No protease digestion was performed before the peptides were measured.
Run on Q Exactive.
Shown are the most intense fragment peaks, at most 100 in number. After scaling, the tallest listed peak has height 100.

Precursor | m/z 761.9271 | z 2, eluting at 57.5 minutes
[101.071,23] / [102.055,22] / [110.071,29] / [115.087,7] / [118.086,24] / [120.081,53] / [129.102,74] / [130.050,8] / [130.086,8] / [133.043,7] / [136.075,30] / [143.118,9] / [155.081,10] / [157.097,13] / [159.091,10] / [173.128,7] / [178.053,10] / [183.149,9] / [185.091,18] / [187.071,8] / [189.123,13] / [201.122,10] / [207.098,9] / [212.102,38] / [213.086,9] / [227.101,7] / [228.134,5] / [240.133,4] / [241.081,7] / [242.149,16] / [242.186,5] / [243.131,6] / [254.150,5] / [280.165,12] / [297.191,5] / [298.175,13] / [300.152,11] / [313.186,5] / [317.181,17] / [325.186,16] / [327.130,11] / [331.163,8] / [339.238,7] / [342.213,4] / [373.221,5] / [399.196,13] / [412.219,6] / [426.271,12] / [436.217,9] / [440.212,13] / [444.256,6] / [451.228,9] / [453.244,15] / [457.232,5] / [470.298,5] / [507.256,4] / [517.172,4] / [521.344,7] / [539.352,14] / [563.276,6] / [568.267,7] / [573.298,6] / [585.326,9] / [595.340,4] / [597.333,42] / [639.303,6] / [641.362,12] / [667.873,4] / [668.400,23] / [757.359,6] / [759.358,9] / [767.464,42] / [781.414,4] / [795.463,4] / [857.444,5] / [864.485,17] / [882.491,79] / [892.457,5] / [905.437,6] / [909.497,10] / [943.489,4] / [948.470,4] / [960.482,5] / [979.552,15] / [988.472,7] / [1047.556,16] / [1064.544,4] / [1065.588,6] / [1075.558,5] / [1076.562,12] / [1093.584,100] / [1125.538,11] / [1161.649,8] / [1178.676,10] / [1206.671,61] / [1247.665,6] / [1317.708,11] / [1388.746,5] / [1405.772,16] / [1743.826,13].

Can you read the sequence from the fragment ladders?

The 2+ precursor at m/z 761.9271 corresponds to a neutral mass of 1521.840 Da.

y ions, from the C-terminus, starting at water plus a proton (19.018):
y1 118.086: +99.068 = V
y2 189.123: +71.037 = A
y3 317.181: +128.058 = Q
y ion 641.362: +324.181 = an unresolved gap
MH+ minus the last y ion: 881.48 = an unresolved gap

b series, N-terminal residue first, counted from a proton (1.007):
b2 185.091: +184.084 = a gap, perhaps P + S
b3 298.175: +113.084 = L/I
b4 426.271: +128.096 = K
b5 539.352: +113.081 = L/I
b6 668.400: +129.048 = E
b7 767.464: +99.064 = V
b8 882.491: +115.027 = D
b9 979.552: +97.061 = P
b10 1093.584: +114.032 = N
b11 1206.671: +113.087 = L/I
b13 1405.772: +199.101 = a gap, perhaps A + Q
Delta mass, final b ion to full peptide (MH+ minus water): 99.06 = V

Together the steps give <184.084>LKLEVDPNLQAV, with each open stretch written as its mass. Read L as L or I.

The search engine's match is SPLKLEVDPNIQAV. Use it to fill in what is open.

The gap of 184.084 is SP, calculated 184.085.
Peptide mass: 1521.840 Da (calculated).

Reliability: very high
Annotation:
- 101.07: immonium Q
- 102.06: immonium E
- 118.09: y(1)
- 157.10: a(2)
- 185.09: b(2)
- 189.12: y(2)
- 212.10: int(PN)
- 213.09: int(DP)
- 228.13: int(NI)
- 242.15: int(IQ)
- 242.19: int(LK)
- 243.13: int(LE)
- 280.17: b(3)-H2O
- 298.18: b(3)
- 300.15: y(3)-NH3
- 313.19: int(IQA)
- 317.18: y(3)
- 325.19: int(PNI)
- 327.13: int(DPN)
- 339.24: int(PLK)
- 426.27: b(4)
- 440.21: int(DPNI)
- 453.24: int(PNIQ)
- 457.23: int(LEVD)
- 470.30: int(KLEV)
- 521.34: b(5)-H2O
- 539.35: b(5)
- 641.36: y(6)
- 667.87: b(12)++
- 668.40: b(6)
- 767.46: b(7)
- 864.49: b(8)-H2O
- 882.49: b(8)
- 979.55: b(9)
- 1065.59: a(10)
- 1076.56: b(10)-NH3
- 1093.58: b(10)
- 1178.68: a(11)
- 1206.67: b(11)
- 1317.71: b(12)-NH3
- 1388.75: b(13)-NH3
- 1405.77: b(13)